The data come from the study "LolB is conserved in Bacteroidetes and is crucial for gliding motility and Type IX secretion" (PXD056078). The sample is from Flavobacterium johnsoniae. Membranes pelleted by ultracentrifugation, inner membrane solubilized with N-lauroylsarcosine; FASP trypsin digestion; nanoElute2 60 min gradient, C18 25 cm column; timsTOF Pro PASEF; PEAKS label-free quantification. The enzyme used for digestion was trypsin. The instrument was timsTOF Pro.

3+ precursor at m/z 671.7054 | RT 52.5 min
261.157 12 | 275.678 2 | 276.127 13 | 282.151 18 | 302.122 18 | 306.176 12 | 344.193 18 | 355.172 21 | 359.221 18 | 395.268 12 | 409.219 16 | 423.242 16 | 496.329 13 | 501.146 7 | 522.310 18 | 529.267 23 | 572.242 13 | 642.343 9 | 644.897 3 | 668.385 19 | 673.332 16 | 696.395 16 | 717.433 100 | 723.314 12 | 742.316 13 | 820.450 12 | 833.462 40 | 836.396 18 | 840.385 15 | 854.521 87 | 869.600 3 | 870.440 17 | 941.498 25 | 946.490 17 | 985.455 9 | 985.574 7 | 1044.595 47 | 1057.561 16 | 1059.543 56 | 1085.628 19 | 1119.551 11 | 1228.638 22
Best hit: DSVNIIGNGVVIDPVVFQK, probable, 90%
Mods: none
Formula: C91H149N23O28
Intensity explained: 26%
Bonds covered: 6 of 18
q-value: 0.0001
Protein match: Adenylosuccinate synthetase (purA, A5FHR3)
Protein positions: 63-81
Observed mass: 2012.094 Da
Order not shown by the fragments: D1-I5, G7-G9, V11-D13, P14-V15, V16-K19
Annotated peaks:
mz,ion
717.433,y6
1044.595,y9
529.267,b5
359.221,y6²⁺
870.440,b9
261.157,y4²⁺
642.343,b6